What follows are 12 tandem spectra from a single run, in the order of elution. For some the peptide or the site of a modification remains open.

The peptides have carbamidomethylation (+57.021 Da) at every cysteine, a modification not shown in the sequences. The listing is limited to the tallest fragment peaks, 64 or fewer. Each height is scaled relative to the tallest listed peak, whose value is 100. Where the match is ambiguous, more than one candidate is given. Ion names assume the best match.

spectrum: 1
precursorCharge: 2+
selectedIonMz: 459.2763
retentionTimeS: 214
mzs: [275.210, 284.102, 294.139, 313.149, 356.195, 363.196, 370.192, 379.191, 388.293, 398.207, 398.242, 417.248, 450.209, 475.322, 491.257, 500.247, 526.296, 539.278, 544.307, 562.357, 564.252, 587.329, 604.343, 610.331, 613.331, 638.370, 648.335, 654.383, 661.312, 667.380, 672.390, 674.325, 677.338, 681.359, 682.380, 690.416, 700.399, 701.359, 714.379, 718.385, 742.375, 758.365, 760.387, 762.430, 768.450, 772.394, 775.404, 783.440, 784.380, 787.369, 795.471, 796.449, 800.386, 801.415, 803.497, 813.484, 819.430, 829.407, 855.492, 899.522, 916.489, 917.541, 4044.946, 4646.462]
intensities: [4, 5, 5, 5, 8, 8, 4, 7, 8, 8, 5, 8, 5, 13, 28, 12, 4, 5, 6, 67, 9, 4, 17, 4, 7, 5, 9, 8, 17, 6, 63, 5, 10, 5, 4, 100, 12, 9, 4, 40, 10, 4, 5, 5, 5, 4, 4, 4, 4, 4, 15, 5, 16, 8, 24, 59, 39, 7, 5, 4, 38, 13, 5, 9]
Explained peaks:
275.210  y2 +KK
388.293  y3 +L
475.322  y4 +S
562.357  y5 +S
690.416  y6 +Q
803.497  y7 +L
356.195  b3 +NLQ
917.541  parent
Hits:
#1 NLQSSLKK (confident)
Calculated monoisotopic mass: 916.5342 Da
Matched intensity: 28%
Bond coverage: 6 of 7

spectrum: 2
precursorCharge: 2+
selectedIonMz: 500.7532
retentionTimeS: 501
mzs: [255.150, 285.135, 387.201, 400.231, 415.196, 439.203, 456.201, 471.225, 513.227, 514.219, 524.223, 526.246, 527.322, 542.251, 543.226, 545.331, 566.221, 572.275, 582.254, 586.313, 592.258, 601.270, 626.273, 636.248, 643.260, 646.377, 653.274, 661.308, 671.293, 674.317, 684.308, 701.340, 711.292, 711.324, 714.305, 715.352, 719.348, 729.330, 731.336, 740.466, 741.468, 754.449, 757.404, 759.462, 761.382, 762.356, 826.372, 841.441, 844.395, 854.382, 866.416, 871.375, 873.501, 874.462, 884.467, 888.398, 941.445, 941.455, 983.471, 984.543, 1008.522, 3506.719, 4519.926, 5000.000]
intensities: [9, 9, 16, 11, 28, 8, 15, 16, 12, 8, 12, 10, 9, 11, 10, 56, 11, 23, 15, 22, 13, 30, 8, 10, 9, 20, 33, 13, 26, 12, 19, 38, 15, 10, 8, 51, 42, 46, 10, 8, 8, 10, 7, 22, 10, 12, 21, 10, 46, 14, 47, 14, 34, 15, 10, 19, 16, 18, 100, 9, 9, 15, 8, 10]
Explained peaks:
400.231  y3 +QPR
586.313  y4 +W
715.352  y5 +E
844.395  y6 +E
415.196  b3 +REE
601.270  b4 +W
729.330  b5 +Q
826.372  b6 +P
255.150  y2-NH3
711.324  b5-H2O
387.201  a3
701.340  a5
Hits:
#1 REEWQPR (fairly confident)
Calculated monoisotopic mass: 999.4886 Da
Matched intensity: 27%
Bond coverage: 6 of 6

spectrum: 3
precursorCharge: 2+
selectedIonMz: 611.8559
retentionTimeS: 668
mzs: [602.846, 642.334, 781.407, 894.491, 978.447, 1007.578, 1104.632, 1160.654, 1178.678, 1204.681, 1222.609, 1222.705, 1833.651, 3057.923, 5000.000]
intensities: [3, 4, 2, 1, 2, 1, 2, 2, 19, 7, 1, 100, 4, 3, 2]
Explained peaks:
642.334  y5
781.407  y6-NH3
894.491  y7-NH3
1007.578  y8-NH3
1104.632  y9-NH3
602.846  parent-H2O^2+
1222.705  parent
Hits:
#1 TPLLRPQQNR (tentative)

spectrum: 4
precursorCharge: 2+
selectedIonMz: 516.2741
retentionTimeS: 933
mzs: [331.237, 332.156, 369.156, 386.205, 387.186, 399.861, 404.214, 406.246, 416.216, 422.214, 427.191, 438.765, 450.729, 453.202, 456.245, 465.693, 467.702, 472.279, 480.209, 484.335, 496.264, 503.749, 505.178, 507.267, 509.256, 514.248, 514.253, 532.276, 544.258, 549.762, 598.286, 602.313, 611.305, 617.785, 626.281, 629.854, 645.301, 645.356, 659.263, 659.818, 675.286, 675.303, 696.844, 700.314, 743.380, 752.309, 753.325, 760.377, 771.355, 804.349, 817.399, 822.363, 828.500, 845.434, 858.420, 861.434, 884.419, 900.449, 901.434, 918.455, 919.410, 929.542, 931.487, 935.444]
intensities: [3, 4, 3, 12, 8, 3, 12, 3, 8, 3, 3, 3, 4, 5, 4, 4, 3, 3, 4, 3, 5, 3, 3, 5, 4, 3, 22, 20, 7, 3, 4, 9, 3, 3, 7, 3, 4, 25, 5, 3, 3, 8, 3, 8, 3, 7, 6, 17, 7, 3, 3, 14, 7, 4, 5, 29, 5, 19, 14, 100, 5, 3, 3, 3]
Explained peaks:
404.214  y3 +EQK
532.276  y4 +Q
645.356  y5 +I
760.377  y6 +D
861.434  y7 +T
918.455  y8 +G
387.186  b4
386.205  y3-H2O
514.253  y4-H2O
422.214  y7-H2O^2+
900.449  y8-H2O
901.434  y8-NH3
450.729  y8-H2O^2+
611.305  b6-NH3
507.267  parent-H2O^2+
Hits:
#1 IGTDIQEQK (fairly confident)
Calculated monoisotopic mass: 1030.5295 Da
Matched intensity: 57%
Bond coverage: 6 of 8

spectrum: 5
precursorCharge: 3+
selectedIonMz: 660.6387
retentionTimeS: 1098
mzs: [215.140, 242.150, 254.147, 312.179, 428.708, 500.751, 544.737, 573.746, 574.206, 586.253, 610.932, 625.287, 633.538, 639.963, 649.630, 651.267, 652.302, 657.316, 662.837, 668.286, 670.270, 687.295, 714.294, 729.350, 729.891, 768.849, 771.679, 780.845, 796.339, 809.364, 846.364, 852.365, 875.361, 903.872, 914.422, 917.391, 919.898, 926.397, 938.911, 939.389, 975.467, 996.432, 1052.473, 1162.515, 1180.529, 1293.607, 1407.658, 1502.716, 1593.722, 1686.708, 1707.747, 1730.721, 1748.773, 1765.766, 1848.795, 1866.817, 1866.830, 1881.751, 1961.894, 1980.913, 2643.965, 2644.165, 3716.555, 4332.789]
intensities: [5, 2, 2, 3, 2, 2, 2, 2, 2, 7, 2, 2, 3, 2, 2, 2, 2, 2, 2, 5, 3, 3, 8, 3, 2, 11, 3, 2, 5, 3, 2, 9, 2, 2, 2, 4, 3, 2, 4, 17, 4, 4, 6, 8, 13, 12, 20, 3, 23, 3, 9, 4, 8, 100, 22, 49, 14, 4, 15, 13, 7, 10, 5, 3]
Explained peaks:
312.179  y2 +HR
586.253  y4 +CN
939.389  y7 +SHE
1052.473  y8 +I
1180.529  y9 +Q
1293.607  y10 +L
1407.658  y11 +N
768.849  y12^2+ +E
1866.817  y16
687.295  b7
1162.515  y9-H2O
1848.795  y16-H2O
670.270  b7-NH3
Hits:
#1 LSGDAENLQISHECNHR (confident)
Calculated monoisotopic mass: 1978.8915 Da
Matched intensity: 35%
Bond coverage: 9 of 16

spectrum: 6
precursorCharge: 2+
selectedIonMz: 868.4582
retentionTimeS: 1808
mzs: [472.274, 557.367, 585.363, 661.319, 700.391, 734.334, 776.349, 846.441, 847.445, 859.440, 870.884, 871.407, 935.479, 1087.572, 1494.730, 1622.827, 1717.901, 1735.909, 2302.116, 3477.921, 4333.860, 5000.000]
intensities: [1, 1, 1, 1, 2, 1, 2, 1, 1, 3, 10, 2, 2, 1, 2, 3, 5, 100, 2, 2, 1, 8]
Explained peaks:
1494.730  y14
1622.827  y15 +K
472.274  b4
585.363  b5 +L
700.391  b6 +D
557.367  a5
1735.909  parent
Hits:
#1 LKTELDSSQATNTSLK (fairly confident)
Calculated monoisotopic mass: 1734.9000 Da
Matched intensity: 73%
Bond coverage: 5 of 15

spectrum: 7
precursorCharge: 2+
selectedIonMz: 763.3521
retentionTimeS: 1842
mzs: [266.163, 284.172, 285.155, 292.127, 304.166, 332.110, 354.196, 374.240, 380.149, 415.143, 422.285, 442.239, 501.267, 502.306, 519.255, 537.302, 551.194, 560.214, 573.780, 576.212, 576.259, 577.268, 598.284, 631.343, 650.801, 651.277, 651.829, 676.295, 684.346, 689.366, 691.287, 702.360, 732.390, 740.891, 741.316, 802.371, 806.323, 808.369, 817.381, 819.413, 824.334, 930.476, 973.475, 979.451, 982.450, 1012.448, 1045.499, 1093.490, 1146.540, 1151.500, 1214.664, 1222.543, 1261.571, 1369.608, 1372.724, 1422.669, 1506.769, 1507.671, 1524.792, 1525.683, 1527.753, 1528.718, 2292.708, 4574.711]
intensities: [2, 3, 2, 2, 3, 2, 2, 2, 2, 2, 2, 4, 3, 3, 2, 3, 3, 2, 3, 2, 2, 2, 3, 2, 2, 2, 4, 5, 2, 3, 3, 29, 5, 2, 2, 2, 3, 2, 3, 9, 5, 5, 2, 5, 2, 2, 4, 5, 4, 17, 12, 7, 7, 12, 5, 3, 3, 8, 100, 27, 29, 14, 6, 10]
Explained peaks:
284.172  y2 +HK
442.239  y4 +SA
702.360  y6 +PY
817.381  y7 +D
930.476  y8 +L
1045.499  y9 +D
1146.540  y10 +T
573.780  y10^2+
1261.571  y11 +D
380.149  b3 +YTD
824.334  b7
266.163  y2-H2O
684.346  y6-H2O
691.287  b6-H2O
806.323  b7-H2O
1525.683  parent
Hits:
#1 YTDTDLDPYSAHK (fairly confident)
Calculated monoisotopic mass: 1524.6733 Da
Matched intensity: 25%
Bond coverage: 8 of 12

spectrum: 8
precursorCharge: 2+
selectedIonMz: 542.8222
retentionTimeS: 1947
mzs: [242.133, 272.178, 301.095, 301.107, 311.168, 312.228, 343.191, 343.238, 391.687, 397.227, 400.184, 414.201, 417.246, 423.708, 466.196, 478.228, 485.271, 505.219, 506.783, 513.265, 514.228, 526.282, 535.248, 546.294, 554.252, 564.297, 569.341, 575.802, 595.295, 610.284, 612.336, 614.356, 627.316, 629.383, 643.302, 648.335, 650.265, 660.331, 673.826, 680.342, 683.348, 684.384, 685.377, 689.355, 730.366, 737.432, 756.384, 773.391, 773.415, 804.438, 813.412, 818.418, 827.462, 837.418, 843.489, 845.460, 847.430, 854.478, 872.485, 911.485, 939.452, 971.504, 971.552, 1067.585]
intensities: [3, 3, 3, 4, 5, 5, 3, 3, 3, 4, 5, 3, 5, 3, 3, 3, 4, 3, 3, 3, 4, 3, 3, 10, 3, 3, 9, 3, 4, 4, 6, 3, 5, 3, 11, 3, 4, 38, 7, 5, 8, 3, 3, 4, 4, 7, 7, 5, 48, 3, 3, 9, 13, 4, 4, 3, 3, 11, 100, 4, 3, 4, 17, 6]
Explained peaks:
417.246  y4
546.294  y5 +E
660.331  y6 +N
773.415  y7 +L
872.485  y8 +V
971.552  y9 +V
312.228  b3 +IVV
643.302  y6-NH3
756.384  y7-NH3
854.478  y8-H2O
400.184  int NEGV
414.201  int LNEG
Hits:
#1 IVVLNEGVNK (confident)
Calculated monoisotopic mass: 1083.6288 Da
Matched intensity: 55%
Bond coverage: 6 of 9

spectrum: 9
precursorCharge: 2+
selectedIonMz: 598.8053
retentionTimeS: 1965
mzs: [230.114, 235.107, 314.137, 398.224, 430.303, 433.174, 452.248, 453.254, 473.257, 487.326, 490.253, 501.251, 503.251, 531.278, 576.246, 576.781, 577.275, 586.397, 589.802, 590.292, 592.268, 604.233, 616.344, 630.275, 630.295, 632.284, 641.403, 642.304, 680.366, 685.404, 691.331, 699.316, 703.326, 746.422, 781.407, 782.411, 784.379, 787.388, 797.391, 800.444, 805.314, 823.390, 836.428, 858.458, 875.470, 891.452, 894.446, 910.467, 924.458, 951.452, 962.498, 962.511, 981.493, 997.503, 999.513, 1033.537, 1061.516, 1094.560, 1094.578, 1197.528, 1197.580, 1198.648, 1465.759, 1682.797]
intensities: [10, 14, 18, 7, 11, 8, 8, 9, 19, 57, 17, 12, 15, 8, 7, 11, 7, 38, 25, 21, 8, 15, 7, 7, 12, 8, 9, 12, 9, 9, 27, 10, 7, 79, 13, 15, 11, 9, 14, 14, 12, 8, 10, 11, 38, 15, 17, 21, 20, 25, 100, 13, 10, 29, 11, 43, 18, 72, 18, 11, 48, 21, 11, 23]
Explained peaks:
430.303  y4
487.326  y5 +G
586.397  y6 +V
746.422  y7 +C
875.470  y8 +E
962.498  y9 +S
1033.537  y10 +A
235.107  b2 +YA
433.174  b4-H2O
589.802  parent-H2O^2+
590.292  parent-NH3^2+
Hits:
#1 YASECVGAIVK (confident)
Calculated monoisotopic mass: 1195.5907 Da
Matched intensity: 36%
Bond coverage: 7 of 10

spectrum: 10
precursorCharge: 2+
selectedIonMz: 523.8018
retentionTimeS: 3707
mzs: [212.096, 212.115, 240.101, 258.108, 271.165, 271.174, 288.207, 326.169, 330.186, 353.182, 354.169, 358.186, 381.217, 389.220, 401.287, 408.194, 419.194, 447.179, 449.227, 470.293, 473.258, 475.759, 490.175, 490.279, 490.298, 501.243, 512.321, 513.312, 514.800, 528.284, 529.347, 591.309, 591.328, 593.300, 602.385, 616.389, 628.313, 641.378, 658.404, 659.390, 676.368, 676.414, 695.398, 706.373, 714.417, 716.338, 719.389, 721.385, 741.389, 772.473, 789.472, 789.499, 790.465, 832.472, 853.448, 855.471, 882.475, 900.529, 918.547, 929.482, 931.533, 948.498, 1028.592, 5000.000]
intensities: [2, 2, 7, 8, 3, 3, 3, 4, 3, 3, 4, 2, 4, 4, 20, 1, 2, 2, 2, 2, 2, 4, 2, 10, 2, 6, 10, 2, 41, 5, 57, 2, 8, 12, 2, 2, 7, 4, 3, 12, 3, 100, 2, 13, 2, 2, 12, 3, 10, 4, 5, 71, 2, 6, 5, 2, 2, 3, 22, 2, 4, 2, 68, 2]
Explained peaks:
288.207  y2 +LR
401.287  y3 +L
529.347  y4 +Q
676.414  y5 +F
789.499  y6 +I
918.547  y7 +E
258.108  b2 +QE
271.174  y2-NH3
512.321  y4-NH3
659.390  y5-NH3
772.473  y6-NH3
900.529  y7-H2O
240.101  b2-H2O
353.182  b3-H2O
354.169  b3-NH3
501.243  b4-NH3
628.313  b5-H2O
741.389  b6-H2O
855.471  b7-NH3
514.800  parent-H2O^2+
389.220  int IFQ
Hits:
#1 QEIFQLLR (confident)
Calculated monoisotopic mass: 1045.5920 Da
Matched intensity: 64%
Bond coverage: 6 of 7

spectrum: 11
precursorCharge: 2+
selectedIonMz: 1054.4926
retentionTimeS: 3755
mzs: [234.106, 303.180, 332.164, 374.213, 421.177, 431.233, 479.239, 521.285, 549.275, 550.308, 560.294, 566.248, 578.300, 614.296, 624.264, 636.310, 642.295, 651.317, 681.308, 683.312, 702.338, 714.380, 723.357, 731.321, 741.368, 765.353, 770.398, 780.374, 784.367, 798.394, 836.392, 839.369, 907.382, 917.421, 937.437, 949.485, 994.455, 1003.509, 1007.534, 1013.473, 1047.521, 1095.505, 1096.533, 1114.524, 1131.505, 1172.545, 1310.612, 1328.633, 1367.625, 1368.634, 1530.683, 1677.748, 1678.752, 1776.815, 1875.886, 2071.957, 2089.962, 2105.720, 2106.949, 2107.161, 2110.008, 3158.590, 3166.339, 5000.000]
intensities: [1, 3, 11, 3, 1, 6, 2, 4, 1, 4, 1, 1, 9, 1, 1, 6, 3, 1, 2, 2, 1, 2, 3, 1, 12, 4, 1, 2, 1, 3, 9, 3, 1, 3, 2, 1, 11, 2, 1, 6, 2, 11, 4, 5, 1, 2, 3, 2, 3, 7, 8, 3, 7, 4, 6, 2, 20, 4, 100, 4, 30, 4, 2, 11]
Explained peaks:
303.180  y2 +QR
374.213  y3 +A
521.285  y4 +F
636.310  y5 +D
765.353  y6 +E
836.392  y7 +A
937.437  y8 +T
994.455  y9 +G
1095.505  y10 +T
1310.612  y12 +SQ
1367.625  y13 +G
1530.683  y14 +Y
1677.748  y15 +F
839.369  y15^2+
1776.815  y16 +V
1875.886  y17 +V
332.164  b3 +TMV
431.233  b4 +V
578.300  b5 +F
741.368  b6 +Y
798.394  b7 +G
1013.473  b9 +SQ
1114.524  b10 +T
560.294  b5-H2O
723.357  b6-H2O
780.374  b7-H2O
550.308  a5
Hits:
#1 TMVVFYGSQTGTAEDFAQR (confident)
Calculated monoisotopic mass: 2106.9681 Da
Matched intensity: 38%
Bond coverage: 15 of 18

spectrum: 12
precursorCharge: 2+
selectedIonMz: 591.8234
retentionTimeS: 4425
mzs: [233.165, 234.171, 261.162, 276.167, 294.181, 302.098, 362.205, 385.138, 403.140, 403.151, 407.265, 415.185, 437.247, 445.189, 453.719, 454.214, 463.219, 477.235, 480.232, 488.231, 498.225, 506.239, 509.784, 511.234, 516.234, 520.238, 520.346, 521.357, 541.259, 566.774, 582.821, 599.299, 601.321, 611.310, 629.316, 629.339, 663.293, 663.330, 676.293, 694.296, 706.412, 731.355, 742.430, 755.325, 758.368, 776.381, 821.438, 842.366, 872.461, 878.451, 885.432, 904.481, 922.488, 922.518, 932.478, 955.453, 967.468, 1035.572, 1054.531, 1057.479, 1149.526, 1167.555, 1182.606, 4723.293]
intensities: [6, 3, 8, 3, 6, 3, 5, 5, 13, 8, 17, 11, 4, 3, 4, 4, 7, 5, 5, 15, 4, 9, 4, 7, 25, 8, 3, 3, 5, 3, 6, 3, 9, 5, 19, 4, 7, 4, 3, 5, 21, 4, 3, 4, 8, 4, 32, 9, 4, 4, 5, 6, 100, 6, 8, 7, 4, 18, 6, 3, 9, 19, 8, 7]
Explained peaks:
294.181  y2 +FK
407.265  y3 +L
520.346  y4 +I
706.412  y6 +DA
821.438  y7 +D
922.488  y8 +T
1035.572  y9 +L
261.162  b2 +FL
362.205  b3 +T
477.235  b4 +D
663.293  b6 +DA
776.381  b7 +I
904.481  y8-H2O
758.368  b7-H2O
233.165  a2
582.821  parent-H2O^2+
302.098  int DDA
445.189  int LTDD
Hits:
#1 FLTDDAILFK (confident)
Calculated monoisotopic mass: 1181.6332 Da
Matched intensity: 45%
Bond coverage: 7 of 9

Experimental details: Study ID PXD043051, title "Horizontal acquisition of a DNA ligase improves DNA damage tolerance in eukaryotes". The sample was prepared from Adineta vaga. Digestion was done with trypsin. MS/MS acquired on timsTOF Pro.